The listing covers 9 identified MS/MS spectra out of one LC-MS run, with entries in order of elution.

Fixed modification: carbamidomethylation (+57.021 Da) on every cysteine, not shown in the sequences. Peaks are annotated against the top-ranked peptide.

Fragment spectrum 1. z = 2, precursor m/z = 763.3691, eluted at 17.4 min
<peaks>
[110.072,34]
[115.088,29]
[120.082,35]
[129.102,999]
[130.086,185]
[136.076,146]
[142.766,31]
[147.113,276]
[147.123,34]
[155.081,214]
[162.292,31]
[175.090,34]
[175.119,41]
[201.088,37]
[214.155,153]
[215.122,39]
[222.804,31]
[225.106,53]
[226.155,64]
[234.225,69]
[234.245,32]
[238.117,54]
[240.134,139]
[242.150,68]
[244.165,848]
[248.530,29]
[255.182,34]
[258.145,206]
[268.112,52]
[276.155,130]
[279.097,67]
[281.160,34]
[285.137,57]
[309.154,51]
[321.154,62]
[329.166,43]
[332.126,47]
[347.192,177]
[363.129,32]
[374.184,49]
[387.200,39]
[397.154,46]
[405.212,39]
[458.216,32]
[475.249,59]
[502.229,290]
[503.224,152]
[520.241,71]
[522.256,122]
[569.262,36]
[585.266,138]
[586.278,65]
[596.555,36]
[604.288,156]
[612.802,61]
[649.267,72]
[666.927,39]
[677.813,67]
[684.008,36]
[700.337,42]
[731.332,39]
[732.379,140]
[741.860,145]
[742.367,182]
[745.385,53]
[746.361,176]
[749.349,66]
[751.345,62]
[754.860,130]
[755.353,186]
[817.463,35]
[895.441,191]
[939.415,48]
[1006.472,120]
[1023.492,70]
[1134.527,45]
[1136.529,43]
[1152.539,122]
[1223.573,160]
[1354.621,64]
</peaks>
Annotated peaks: 147.113 (y1); 276.155 (y2); 347.192 (y3); 475.249 (y4); 604.288 (y5); 732.379 (y6); 895.441 (y7); 1023.492 (y8); 1152.539 (y9); 1223.573 (y10); 1354.621 (y11); 677.813 (y11 2+); 374.184 (b3); 503.224 (b4); 129.102 (y1-H2O); 130.086 (y1-NH3); 258.145 (y2-H2O); 458.216 (y4-NH3); 586.278 (y5-H2O); 1006.472 (y8-NH3); 1134.527 (y9-H2O); 285.137 (b2-H2O); 754.860 (p-NH3 2+); 332.126 (int. MAE); 136.076 (Imm-Y)
Hits:
#1 [+43.0058]-KMAEQYKEQAEK (confident, 99%)
Bond coverage: 11 of 11

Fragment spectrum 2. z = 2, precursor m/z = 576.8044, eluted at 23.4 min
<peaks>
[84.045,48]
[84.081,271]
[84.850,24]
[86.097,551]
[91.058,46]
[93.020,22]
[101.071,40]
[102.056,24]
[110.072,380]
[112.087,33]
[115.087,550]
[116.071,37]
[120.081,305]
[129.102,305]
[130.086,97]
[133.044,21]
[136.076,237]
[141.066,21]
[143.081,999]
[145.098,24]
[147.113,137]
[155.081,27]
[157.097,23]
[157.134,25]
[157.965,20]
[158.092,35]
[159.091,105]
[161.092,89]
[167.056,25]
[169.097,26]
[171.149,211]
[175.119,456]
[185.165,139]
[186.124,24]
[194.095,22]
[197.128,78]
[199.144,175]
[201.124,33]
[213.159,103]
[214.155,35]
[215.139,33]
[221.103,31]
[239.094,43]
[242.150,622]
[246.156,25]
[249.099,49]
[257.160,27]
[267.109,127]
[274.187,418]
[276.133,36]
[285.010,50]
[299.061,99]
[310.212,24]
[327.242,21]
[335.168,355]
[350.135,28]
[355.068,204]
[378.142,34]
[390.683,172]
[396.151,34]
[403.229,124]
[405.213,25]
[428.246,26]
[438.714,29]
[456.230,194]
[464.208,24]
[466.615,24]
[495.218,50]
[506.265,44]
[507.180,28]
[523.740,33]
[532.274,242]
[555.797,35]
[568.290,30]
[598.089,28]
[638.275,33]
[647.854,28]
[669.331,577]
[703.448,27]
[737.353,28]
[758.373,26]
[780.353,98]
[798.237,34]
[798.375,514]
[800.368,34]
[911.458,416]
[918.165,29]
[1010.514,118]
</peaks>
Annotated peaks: 175.119 (y1); 274.187 (y2); 403.229 (y3); 532.274 (y4); 669.331 (y5); 335.168 (y5 2+); 798.375 (y6); 911.458 (y7); 456.230 (y7 2+); 143.081 (b1); 242.150 (b2); 158.092 (y1-NH3); 257.160 (y2-NH3); 390.683 (y6-H2O 2+); 115.087 (a1); 214.155 (a2); 327.242 (a3); 568.290 (p-NH3 2+); 185.165 (int. VL-CO); 213.159 (int. VL); 249.099 (int. EH-H2O); 267.109 (int. EH); 378.142 (int. EHE-H2O); 396.151 (int. EHE); 495.218 (int. HEEV); 84.045 (Imm-E-H2O); 86.097 (Imm-L/I); 102.056 (Imm-E); 110.072 (Imm-H); 112.087 (Imm-R-NH3)
Hits:
#1 [+43.0058]-VVLEHEEVR (confident, 99%)
Bond coverage: 8 of 8

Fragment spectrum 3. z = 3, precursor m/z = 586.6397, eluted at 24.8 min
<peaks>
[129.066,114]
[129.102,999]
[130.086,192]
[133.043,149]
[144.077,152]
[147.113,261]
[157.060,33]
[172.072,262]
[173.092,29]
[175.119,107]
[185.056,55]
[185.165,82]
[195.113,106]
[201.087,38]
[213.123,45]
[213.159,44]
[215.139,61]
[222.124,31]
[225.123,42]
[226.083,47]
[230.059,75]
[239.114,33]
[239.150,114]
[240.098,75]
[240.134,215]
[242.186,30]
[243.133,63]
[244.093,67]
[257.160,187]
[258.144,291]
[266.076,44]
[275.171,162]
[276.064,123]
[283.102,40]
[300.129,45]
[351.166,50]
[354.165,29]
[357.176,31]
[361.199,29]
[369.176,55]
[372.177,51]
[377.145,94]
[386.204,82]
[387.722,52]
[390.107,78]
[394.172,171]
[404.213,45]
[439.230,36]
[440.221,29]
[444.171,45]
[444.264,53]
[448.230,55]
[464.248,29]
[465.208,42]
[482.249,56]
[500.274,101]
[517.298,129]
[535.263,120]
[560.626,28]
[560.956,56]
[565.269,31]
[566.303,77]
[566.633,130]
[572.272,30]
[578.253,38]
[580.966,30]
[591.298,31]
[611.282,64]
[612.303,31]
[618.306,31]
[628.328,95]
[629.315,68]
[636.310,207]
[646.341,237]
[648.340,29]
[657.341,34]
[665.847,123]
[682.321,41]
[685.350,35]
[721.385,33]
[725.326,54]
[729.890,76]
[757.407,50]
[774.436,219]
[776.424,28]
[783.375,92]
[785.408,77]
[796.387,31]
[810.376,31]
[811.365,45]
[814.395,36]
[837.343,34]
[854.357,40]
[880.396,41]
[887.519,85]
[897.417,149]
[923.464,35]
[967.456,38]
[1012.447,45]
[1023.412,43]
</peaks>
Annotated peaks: 147.113 (y1); 275.171 (y2); 404.213 (y3); 517.298 (y4); 646.341 (y5); 774.436 (y6); 387.722 (y6 2+); 887.519 (y7); 444.264 (y7 2+); 665.847 (y11 2+); 729.890 (y12 2+); 172.072 (b1); 300.129 (b2); 129.102 (y1-H2O); 130.086 (y1-NH3); 257.160 (y2-H2O); 258.144 (y2-NH3); 386.204 (y3-H2O); 500.274 (y4-NH3); 628.328 (y5-H2O); 629.315 (y5-NH3); 757.407 (y6-NH3); 721.385 (y12-NH3 2+); 785.408 (y13-NH3 2+); 283.102 (b2-NH3); 611.282 (b5-NH3); 725.326 (b6-NH3); 854.357 (b7-NH3); 967.456 (b8-NH3); 612.303 (b10-H2O 2+); 144.077 (a1); 580.966 (p-NH3 3+); 354.165 (int. ELE-H2O); 357.176 (int. NEL); 372.177 (int. ELE); 444.171 (int. AENE)
Hits:
#1 [+43.0058]-QQKAENELKELEQK (confident, 99%)
Bond coverage: 10 of 13
Likely also present: CDNFTSSWR [z=2] - 175.119 (y1); 276.064 (b2); 361.199 (y2); 390.107 (b3); 448.230 (y3); 535.263 (y4); 636.310 (y5); 783.375 (y6); 897.417 (y7); 1012.447 (y8)

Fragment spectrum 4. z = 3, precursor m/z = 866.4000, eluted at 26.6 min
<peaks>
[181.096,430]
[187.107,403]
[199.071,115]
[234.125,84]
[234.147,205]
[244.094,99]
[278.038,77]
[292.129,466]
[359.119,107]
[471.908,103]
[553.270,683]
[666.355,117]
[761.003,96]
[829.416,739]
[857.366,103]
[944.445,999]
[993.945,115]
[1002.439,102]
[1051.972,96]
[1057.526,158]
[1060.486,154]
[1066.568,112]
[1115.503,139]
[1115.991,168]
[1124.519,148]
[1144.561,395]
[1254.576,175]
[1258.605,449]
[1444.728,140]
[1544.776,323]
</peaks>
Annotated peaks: 553.270 (y4); 666.355 (y5); 829.416 (y6); 944.445 (y7); 1057.526 (y8); 1144.561 (y9); 1258.605 (y10); 1544.776 (y13); 187.107 (b2); 993.945 (y17-NH3 2+); 1115.503 (y19-NH3 2+); 244.094 (int. QD); 292.129 (int. YQ); 359.119 (int. DNE)
Hits:
#1 SVYQDNESETGKNSIDYIYNTR at M+1 (probable, 85%)
Bond coverage: 9 of 21

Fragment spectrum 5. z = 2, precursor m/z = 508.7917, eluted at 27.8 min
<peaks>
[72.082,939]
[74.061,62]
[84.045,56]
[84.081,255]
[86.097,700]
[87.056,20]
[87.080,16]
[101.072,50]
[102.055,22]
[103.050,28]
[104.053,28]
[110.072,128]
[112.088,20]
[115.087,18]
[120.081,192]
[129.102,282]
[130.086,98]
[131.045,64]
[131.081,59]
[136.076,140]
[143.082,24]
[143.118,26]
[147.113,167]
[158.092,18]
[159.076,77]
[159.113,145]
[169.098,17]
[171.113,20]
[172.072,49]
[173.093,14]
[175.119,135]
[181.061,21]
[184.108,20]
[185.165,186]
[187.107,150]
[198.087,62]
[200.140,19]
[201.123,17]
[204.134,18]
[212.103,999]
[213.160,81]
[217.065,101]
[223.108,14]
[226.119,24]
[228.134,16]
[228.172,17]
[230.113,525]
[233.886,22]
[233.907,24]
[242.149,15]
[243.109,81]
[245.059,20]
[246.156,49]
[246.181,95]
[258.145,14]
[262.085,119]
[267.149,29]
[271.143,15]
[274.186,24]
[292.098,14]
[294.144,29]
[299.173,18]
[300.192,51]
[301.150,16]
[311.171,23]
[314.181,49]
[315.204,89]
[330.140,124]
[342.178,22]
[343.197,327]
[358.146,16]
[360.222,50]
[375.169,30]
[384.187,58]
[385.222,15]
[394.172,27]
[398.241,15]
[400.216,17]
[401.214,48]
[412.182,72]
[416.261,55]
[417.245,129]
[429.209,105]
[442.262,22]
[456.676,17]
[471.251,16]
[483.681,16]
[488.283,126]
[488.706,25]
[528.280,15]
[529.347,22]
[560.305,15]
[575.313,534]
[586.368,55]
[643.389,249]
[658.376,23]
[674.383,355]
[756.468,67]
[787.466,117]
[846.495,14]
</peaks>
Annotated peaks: 147.113 (y1); 246.181 (y2); 360.222 (y3); 417.245 (y4); 488.283 (y5); 575.313 (y6); 674.383 (y7); 787.466 (y8); 131.045 (b1); 230.113 (b2); 343.197 (b3); 442.262 (b4); 129.102 (y1-H2O); 130.086 (y1-NH3); 228.172 (y2-H2O); 400.216 (y4-NH3); 471.251 (y5-NH3); 212.103 (b2-H2O); 103.050 (a1); 315.204 (a3); 131.081 (int. SA-CO); 159.076 (int. SA); 159.113 (int. VS-CO); 169.098 (int. VS-H2O); 172.072 (int. GN); 185.165 (int. VL-CO); 187.107 (int. VS); 213.160 (int. VL); 243.109 (int. AGN); 258.145 (int. VSA); 300.192 (int. LVS); 330.140 (int. SAGN); 342.178 (int. AGNV); 72.082 (Imm-V); 84.081 (Imm-K-NH3); 86.097 (Imm-L/I); 87.056 (Imm-N)
Hits:
#1 [+43.0058]-SVLVSAGNVK (confident, 99%)
Bond coverage: 9 of 9

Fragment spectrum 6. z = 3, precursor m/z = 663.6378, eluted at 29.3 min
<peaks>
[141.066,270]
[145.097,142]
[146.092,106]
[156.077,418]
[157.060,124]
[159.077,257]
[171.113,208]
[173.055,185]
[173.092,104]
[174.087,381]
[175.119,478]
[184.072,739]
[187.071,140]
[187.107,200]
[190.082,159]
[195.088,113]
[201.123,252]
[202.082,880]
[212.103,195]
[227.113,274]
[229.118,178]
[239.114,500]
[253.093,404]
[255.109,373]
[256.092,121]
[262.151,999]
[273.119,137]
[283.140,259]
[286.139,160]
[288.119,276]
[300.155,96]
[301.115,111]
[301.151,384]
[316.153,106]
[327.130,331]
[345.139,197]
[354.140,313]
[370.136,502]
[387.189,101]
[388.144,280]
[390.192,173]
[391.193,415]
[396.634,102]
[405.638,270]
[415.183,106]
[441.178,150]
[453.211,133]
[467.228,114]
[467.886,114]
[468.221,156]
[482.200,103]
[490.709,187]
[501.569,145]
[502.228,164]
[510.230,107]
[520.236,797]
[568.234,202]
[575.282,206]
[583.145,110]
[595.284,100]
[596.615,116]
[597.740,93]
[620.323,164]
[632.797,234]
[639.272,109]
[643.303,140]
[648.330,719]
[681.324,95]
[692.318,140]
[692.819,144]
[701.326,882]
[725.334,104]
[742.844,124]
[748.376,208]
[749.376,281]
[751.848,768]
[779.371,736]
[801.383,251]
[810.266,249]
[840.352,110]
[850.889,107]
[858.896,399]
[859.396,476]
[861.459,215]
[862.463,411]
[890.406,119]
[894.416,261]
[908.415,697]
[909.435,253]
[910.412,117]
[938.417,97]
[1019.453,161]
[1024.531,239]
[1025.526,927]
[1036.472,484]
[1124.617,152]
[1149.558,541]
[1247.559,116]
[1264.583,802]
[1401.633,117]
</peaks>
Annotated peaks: 175.119 (y1); 262.151 (y2); 391.193 (y3); 520.236 (y4); 648.330 (y5); 779.371 (y6); 390.192 (y6 2+); 908.415 (y7); 1036.472 (y8); 1149.558 (y9); 575.282 (y9 2+); 1264.583 (y10); 632.797 (y10 2+); 1401.633 (y11); 701.326 (y11 2+); 751.848 (y12 2+); 801.383 (y13 2+); 858.896 (y14 2+); 894.416 (y15 2+); 596.615 (y15 3+); 202.082 (b2); 273.119 (b3); 388.144 (b4); 840.352 (b8); 502.228 (y4-H2O); 316.153 (y5-NH3 2+); 890.406 (y7-H2O); 1019.453 (y8-NH3); 510.230 (y8-NH3 2+); 1247.559 (y10-NH3); 692.318 (y11-H2O 2+); 742.844 (y12-H2O 2+); 184.072 (b2-H2O); 255.109 (b3-H2O); 370.136 (b4-H2O); 174.087 (a2); 145.097 (int. TA-CO); 159.077 (int. AD-CO); 173.092 (int. TA); 187.071 (int. AD); 201.123 (int. VT); 229.118 (int. DL); 239.114 (int. TH); 253.093 (int. HD); 286.139 (int. ADV); 288.119 (int. TAD); 354.140 (int. THD); 387.189 (int. KEE); 453.211 (int. DVTH); 467.228 (int. THDL); 692.819 (y11-H2O 2+ isotope); 859.396 (y14 2+ isotope)
Hits:
#1 [+43.0058]-GTADVTHDLQEMKEESR (confident, 99%)
Bond coverage: 15 of 16

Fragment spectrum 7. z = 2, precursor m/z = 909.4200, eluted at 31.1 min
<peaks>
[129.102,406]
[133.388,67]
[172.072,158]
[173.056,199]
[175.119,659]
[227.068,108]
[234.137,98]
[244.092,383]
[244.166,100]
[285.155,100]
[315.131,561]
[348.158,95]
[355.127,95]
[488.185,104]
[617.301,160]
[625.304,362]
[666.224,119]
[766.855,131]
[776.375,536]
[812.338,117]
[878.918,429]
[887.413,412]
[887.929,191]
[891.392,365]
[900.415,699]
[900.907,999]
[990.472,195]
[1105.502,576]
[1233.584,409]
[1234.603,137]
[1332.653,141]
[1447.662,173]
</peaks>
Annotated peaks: 175.119 (y1); 776.375 (y6); 891.392 (y7); 990.472 (y8); 1105.502 (y9); 1233.584 (y10); 617.301 (y10 2+); 1332.653 (y11); 1447.662 (y12); 900.415 (p-H2O 2+); 900.907 (p-NH3 2+); 244.092 (int. QD); 315.131 (int. AQD)
Hits:
#1 [+42.0106]-EAQDVKDVDQNLMDR (confident, 99%)
Bond coverage: 8 of 14

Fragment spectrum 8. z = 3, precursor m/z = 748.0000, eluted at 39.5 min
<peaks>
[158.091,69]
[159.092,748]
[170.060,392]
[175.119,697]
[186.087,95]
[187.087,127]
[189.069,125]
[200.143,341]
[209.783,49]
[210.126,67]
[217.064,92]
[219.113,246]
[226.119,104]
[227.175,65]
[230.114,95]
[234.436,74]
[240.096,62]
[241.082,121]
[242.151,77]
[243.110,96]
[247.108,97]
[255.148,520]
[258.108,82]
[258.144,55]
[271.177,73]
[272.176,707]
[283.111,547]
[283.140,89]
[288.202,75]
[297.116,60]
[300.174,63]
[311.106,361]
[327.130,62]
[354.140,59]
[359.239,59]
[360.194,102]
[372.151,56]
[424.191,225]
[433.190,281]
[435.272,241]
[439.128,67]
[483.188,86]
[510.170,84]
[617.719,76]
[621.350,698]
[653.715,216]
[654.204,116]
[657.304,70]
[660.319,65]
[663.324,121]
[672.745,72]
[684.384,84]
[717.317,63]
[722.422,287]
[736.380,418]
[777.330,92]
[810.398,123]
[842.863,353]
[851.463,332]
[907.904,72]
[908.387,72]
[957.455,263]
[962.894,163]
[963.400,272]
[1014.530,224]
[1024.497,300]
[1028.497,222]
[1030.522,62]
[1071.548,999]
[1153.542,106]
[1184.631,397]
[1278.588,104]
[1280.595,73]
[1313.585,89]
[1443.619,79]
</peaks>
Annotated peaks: 175.119 (y1); 288.202 (y2); 435.272 (y3); 621.350 (y4); 736.380 (y5); 1024.497 (y7); 1153.542 (y8); 1313.585 (y9); 657.304 (y9 2+); 842.863 (y13 2+); 300.174 (b2); 158.091 (y1-NH3); 271.177 (y2-NH3); 777.330 (y11-NH3 2+); 962.894 (y15-NH3 2+); 272.176 (a2); 243.110 (int. GGQ); 372.151 (int. QEGG); 159.092 (Imm-W); 963.400 (y15-NH3 2+ isotope)
Hits:
#1 WLQEGGQECECKDWFLR at M+1 (probable, 90%)
Bond coverage: 10 of 16

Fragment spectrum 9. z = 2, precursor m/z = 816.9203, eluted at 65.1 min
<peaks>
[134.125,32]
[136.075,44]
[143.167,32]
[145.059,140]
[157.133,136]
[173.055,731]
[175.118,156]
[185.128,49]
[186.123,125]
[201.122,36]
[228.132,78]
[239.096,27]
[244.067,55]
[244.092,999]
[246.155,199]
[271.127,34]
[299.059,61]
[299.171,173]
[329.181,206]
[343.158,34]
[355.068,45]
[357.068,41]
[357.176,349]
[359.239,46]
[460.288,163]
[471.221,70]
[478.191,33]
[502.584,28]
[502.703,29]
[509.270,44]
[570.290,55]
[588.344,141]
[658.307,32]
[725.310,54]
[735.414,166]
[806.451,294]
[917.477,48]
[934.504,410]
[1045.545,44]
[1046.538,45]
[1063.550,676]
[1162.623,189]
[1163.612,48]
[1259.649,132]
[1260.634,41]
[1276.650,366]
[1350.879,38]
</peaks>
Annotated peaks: 175.118 (y1); 246.155 (y2); 359.239 (y3); 460.288 (y4); 588.344 (y5); 735.414 (y6); 806.451 (y7); 934.504 (y8); 1063.550 (y9); 1162.623 (y10); 1276.650 (y11); 173.055 (b1); 244.092 (b2); 357.176 (b3); 471.221 (b4); 570.290 (b5); 917.477 (y8-NH3); 1045.545 (y9-H2O); 1046.538 (y9-NH3); 1259.649 (y11-NH3); 145.059 (a1); 329.181 (a3); 157.133 (int. AI-CO); 185.128 (int. AI); 228.132 (int. IN); 299.171 (int. AIN); 343.158 (int. NVE)
Hits:
#1 [+43.0058]-EAINVEQAFQTIAR (confident, 99%)
Bond coverage: 13 of 13

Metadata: Material from Homo sapiens was analysed. Sample conditions: material: lung tissue; clinical group: adjacent non-tumor lung; method: label-free LC-MS/MS, Q Exactive, basic reversed-phase fractionation; fraction: bRPLC fraction 10. Enzyme used for proteolysis: trypsin. Fragmentation = HCD.